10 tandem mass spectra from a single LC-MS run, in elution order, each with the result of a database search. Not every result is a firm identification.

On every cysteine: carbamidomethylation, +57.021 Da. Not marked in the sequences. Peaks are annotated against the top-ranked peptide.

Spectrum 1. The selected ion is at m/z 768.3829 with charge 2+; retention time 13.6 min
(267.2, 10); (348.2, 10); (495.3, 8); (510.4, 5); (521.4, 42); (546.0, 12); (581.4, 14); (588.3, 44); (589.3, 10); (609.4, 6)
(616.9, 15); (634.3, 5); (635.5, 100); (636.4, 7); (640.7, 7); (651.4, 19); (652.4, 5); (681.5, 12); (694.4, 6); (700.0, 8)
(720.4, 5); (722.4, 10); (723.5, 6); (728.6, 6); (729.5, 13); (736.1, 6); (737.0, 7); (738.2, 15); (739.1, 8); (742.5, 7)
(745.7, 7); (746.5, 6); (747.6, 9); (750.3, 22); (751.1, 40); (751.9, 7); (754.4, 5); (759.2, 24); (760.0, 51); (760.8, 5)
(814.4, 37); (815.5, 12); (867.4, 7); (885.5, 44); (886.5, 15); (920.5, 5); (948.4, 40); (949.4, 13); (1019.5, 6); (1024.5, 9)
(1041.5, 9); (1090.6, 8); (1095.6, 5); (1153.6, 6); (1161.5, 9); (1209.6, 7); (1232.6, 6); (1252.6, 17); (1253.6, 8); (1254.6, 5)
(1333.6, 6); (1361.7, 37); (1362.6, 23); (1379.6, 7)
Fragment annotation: b2 (267.2), b3-H2O (348.2), b4 (495.3), y10²⁺ (521.4), b10²⁺ (546.0), b11²⁺ (581.4), y6 (588.3), y6 isotope (589.3), b12²⁺ (616.9), b5-NH3 (634.3), y12²⁺ (635.5), b5 (651.4), b5 isotope (652.4), b13²⁺ (681.5), a6 (694.4), y13²⁺ (700.0), b6 (722.4), precursor-H2O²⁺ (759.2), y8 (814.4), y8 isotope (815.5), y9-H2O (867.4), y9 (885.5), y9 isotope (886.5), a8 (920.5), b8 (948.4), b8 isotope (949.4), b9 (1019.5), y10-NH3 (1024.5), y10 (1041.5), b10 (1090.6), y11-NH3 (1153.6), b11 (1161.5), b12 (1232.6), y12-NH3 (1252.6), y12-NH3 isotope (1253.6), a13 (1333.6), b13 (1361.7), b13 isotope (1362.6)
Sequence: HEVERAPEAAAAER, probability 99%
Calculated monoisotopic mass: 1534.7488 Da | Neutral mass: 1534.751 Da

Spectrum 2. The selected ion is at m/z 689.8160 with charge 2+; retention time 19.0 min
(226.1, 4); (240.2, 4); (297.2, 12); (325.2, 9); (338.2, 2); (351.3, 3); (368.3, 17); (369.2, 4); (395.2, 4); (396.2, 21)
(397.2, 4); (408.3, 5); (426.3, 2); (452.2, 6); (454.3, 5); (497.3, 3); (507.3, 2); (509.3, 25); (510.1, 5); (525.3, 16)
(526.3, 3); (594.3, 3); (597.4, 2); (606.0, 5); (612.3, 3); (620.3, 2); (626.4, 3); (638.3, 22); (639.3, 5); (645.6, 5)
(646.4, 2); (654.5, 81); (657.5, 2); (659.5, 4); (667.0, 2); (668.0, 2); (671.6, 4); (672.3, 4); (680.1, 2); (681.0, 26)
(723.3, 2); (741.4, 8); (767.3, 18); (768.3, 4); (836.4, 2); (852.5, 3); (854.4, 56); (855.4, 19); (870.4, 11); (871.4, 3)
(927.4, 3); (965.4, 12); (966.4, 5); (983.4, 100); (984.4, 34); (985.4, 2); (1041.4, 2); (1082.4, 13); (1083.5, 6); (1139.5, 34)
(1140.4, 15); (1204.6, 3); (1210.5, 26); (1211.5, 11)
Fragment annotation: b3 (240.2), b4 (297.2), y2 (338.2), a5 (368.3), y3 (395.2), b5 (396.2), b5 isotope (397.2), y4 (452.2), a6 (497.3), b6-H2O (507.3), y5 (509.3), y5 isotope (510.1), b6 (525.3), b6 isotope (526.3), b7-H2O (594.3), y12²⁺ (606.0), b7 (612.3), y6-H2O (620.3), y6 (638.3), y6 isotope (639.3), y13²⁺ (654.5), precursor-H2O²⁺ (681.0), b8-H2O (723.3), b8 (741.4), y7 (767.3), y7 isotope (768.3), y8-H2O (836.4), b9-H2O (852.5), y8 (854.4), y8 isotope (855.4), b9 (870.4), b9 isotope (871.4), b10 (927.4), y9-H2O (965.4), y9 (983.4), b12 (1041.4), y10 (1082.4), y10 isotope (1083.5), y11 (1139.5), y11 isotope (1140.4), b13 (1204.6), y12 (1210.5), y12 isotope (1211.5)
Sequence: APAGVESEEGGGYR, probability 99%
Calculated monoisotopic mass: 1377.6161 Da | Neutral mass: 1377.617 Da

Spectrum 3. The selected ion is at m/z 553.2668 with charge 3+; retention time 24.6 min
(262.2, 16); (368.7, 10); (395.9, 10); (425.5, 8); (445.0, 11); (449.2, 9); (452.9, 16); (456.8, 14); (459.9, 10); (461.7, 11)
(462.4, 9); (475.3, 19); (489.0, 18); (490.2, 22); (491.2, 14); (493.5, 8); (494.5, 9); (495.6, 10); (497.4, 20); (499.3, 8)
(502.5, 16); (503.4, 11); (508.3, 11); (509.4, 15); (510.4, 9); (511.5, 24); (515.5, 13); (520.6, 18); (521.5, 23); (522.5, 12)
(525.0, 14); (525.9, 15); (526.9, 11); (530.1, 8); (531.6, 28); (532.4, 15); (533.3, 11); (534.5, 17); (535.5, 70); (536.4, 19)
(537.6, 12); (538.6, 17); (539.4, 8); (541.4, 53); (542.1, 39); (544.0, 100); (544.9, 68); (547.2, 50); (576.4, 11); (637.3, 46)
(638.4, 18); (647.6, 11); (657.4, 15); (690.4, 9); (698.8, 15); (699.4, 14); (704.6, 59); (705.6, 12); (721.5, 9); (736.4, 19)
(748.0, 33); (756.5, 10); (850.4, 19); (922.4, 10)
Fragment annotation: y2 (262.2), b8²⁺ (461.7), y4 (490.2), b9²⁺ (511.5), precursor-H2O³⁺ (547.2), y5 (637.3), y5 isotope (638.4), b12²⁺ (698.8), y12²⁺ (704.6), y6 (736.4), y13²⁺ (748.0), b13²⁺ (756.5), y7 (850.4), b8 (922.4)
Sequence: YSLRNSSNVM[Oxidation]LDDK, probability 99%
Calculated monoisotopic mass: 1656.7777 Da | Neutral mass: 1656.779 Da

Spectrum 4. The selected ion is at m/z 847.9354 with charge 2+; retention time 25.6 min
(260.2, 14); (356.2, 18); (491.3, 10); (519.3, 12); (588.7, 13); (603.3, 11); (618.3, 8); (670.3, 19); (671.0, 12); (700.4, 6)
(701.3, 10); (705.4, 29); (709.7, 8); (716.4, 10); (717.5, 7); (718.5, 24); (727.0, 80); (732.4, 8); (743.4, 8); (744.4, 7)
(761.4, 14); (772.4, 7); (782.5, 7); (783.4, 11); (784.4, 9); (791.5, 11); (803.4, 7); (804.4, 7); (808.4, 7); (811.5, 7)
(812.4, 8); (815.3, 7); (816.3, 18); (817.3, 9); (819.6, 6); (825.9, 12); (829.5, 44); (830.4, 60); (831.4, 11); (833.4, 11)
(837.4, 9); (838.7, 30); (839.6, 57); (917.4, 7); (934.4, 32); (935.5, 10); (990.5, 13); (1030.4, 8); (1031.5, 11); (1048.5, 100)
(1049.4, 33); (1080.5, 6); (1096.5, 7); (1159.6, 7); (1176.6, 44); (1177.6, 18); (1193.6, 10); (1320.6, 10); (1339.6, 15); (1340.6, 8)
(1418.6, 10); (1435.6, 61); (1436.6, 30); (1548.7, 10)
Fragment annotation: y2 (260.2), b3 (356.2), a4 (491.3), b4 (519.3), y5 (618.3), y11²⁺ (670.3), y6 (705.4), y12²⁺ (727.0), b6-H2O (743.4), b6 (761.4), y13-H2O²⁺ (782.5), y13²⁺ (791.5), y7-H2O (815.3), y7 (833.4), precursor-H2O²⁺ (838.7), y8-NH3 (917.4), y8 (934.4), y8 isotope (935.5), b8 (990.5), y9-H2O (1030.4), y9-NH3 (1031.5), y9 (1048.5), y9 isotope (1049.4), y10-NH3 (1159.6), y10 (1176.6), y10 isotope (1177.6), b11 (1320.6), y11 (1339.6), y11 isotope (1340.6), b12-NH3 (1418.6), b12 (1435.6), b12 isotope (1436.6), b13 (1548.7)
Sequence: LELYKNTQSNEDLK, probability 99%
Calculated monoisotopic mass: 1693.8523 Da | Neutral mass: 1693.856 Da

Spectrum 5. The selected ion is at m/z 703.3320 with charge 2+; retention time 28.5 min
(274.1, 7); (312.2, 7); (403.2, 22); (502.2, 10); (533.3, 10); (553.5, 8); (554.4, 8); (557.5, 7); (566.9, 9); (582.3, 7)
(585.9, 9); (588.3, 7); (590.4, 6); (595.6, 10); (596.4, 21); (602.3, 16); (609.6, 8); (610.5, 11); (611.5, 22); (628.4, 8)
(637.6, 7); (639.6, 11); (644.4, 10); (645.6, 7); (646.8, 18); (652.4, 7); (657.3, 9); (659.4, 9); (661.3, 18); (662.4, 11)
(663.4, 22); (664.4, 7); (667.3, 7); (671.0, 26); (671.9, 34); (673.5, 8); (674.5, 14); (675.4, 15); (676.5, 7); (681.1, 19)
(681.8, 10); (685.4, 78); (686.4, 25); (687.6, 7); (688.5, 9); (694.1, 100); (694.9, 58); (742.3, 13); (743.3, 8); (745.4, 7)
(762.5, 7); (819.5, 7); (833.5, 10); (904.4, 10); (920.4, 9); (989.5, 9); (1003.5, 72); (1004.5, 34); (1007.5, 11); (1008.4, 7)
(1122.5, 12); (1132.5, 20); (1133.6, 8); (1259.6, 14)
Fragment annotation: b2 (274.1), b3 (403.2), y11²⁺ (502.2), y5 (533.3), y12²⁺ (566.9), b6 or y7-NH3 (644.4), y13²⁺ (646.8), y7 (661.3), precursor-H2O²⁺ (694.1), y8 (762.5), y9 (819.5), y11 (1003.5), y11 isotope (1004.5), y12 (1132.5), y12 isotope (1133.6)
Sequence: LCEPSGTGAGIMGR, probability 99%
Calculated monoisotopic mass: 1404.6490 Da | Neutral mass: 1404.649 Da

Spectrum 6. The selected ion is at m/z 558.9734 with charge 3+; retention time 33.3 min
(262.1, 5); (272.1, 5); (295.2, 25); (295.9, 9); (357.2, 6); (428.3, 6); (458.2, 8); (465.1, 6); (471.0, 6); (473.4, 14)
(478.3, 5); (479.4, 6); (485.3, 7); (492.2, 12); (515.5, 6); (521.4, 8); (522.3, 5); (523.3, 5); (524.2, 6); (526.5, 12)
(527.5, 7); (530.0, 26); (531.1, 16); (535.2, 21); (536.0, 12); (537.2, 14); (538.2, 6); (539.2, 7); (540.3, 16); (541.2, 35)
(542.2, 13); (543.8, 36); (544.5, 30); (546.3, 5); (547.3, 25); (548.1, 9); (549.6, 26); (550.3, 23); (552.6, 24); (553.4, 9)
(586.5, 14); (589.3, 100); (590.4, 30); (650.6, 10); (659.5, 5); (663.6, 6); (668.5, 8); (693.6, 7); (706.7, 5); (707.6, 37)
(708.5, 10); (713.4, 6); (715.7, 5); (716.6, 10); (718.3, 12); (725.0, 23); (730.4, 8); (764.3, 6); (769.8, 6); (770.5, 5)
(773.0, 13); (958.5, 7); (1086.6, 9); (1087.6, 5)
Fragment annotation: b2 (262.1), y2 (272.1), y5²⁺ (295.2), y8²⁺ (473.4), b8²⁺ (479.4), y4 (492.2), y9²⁺ (530.0), b9²⁺ (543.8), y10²⁺ (586.5), y5 (589.3), y5 isotope (590.4), y11²⁺ (650.6), y12²⁺ (707.6), b6-NH3 (713.4), y6 (718.3), b6 (730.4), y13²⁺ (764.3), b9 (1086.6), b9 isotope (1087.6)
Sequence: FNNQILKVEPGYPR, probability 99%
Calculated monoisotopic mass: 1673.8889 Da | Neutral mass: 1673.898 Da

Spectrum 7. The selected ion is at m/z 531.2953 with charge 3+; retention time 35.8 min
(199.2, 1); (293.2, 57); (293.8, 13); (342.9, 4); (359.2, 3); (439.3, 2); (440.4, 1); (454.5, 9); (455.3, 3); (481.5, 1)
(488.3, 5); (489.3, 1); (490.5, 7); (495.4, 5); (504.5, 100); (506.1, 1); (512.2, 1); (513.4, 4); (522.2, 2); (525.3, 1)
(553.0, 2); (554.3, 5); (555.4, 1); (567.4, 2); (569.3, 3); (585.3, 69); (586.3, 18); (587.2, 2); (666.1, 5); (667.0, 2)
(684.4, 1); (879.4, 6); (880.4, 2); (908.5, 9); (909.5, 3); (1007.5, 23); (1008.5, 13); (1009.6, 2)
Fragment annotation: y5²⁺ (293.2), y6²⁺ (342.9), y3 (359.2), y4 (488.3), y4 isotope (489.3), b9-H2O²⁺ (495.4), b9²⁺ (504.5), y9²⁺ (513.4), b5 (567.4), y5 (585.3), y5 isotope (586.3), y6 (684.4), b8 (908.5), b8 isotope (909.5), b9 (1007.5), b9 isotope (1008.5)
Sequence: KPEVLPDEVPEALR, probability 90%
Calculated monoisotopic mass: 1590.8617 Da | Neutral mass: 1590.864 Da

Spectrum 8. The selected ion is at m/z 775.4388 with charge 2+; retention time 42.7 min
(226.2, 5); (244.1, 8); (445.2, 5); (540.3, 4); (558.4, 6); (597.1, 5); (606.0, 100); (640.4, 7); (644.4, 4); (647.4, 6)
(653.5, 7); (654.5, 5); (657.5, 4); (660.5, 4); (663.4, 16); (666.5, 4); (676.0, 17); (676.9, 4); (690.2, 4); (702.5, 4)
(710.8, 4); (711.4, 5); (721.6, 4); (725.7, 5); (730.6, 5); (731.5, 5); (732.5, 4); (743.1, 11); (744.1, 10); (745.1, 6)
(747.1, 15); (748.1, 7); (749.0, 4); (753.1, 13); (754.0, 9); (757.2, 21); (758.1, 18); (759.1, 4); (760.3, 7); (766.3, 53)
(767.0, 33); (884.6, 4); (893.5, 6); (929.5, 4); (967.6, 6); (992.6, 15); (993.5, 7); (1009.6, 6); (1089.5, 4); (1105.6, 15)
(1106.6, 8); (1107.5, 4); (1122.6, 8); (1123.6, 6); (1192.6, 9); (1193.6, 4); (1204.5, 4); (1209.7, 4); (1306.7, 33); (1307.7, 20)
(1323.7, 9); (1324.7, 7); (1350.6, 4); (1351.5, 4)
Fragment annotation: y2-H2O (226.2), y2 (244.1), y4 (445.2), y5-H2O (540.3), y5 (558.4), y11²⁺ (606.0), y6-NH3 (640.4), y6 (657.5), y12²⁺ (663.4), precursor-H2O²⁺ (766.3), y8 (884.6), b8 (893.5), b9 (992.6), b9 isotope (993.5), b10 (1105.6), b10 isotope (1106.6), b11 (1192.6), b12 (1306.7), b12 isotope (1307.7)
Sequence: [Gln->pyro-Glu]-QLDGIRNIVLSNPK, probability 99%
Calculated monoisotopic mass: 1548.8624 Da | Neutral mass: 1548.863 Da

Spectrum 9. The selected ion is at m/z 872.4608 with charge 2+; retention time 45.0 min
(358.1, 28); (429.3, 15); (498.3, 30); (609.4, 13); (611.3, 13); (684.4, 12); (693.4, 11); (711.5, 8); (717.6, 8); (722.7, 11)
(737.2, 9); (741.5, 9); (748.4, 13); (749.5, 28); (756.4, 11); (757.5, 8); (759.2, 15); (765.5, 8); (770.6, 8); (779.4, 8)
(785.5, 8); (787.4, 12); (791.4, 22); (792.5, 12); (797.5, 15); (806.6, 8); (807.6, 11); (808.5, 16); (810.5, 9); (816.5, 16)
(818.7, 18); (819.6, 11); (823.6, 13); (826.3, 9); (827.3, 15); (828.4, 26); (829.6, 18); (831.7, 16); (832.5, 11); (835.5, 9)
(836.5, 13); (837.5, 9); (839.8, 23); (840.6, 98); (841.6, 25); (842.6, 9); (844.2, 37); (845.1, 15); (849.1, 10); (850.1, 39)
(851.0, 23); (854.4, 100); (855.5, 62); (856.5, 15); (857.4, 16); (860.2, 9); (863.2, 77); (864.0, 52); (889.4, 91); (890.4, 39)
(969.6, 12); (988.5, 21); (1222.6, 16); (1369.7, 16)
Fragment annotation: b3-NH3 (358.1), b5 (609.4), y5 (693.4), y12²⁺ (749.5), b6 (756.4), precursor-H2O²⁺ (863.2), y7 (889.4), y7 isotope (890.4), y8 (988.5), y10 (1222.6), y11 (1369.7)
Sequence: VFKM[Oxidation]SFVPVGFWQR, probability 99%
Calculated monoisotopic mass: 1742.8967 Da | Neutral mass: 1742.907 Da

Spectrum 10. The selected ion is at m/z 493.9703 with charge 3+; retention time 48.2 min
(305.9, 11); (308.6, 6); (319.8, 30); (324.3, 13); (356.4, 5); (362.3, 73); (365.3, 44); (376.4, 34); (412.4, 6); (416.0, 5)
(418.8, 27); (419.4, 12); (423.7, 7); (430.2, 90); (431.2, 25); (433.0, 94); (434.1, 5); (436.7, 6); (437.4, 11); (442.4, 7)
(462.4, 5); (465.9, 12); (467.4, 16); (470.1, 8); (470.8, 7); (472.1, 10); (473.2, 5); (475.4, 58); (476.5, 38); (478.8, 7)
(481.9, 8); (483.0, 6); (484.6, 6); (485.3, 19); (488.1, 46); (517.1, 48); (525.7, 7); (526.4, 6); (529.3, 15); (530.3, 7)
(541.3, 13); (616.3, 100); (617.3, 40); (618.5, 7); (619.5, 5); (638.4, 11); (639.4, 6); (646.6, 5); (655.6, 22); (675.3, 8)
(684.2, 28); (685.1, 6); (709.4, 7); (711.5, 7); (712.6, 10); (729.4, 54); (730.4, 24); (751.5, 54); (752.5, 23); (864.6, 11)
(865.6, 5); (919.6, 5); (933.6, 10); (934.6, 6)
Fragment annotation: y6²⁺ (365.3), b7²⁺ (376.4), b8²⁺ (433.0), b9-H2O²⁺ or b5-H2O (467.4), b5 (485.3), precursor-H2O³⁺ (488.1), y4 (529.3), y4 isotope (530.3), y5 (616.3), y5 isotope (617.3), y6 (729.4), y6 isotope (730.4), b7 (751.5), b7 isotope (752.5), b8 (864.6), b8 isotope (865.6)
Sequence: VKASVEHISRILK, probability 60%
Neutral mass: 1478.889 Da

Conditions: Synthetic tryptic peptide pools, 1 h LC gradient, Orbitrap Fusion Lumos, DDA with HCD, ion trap CID, ETD fragmentation methods. Conditions of this sample: run type: standard; material: synthetic tryptic peptide pool. The spectra were recorded with CID fragmentation. Fragment masses are of low resolution, good to about 0.5 m/z. Sample: chemically synthesised peptides.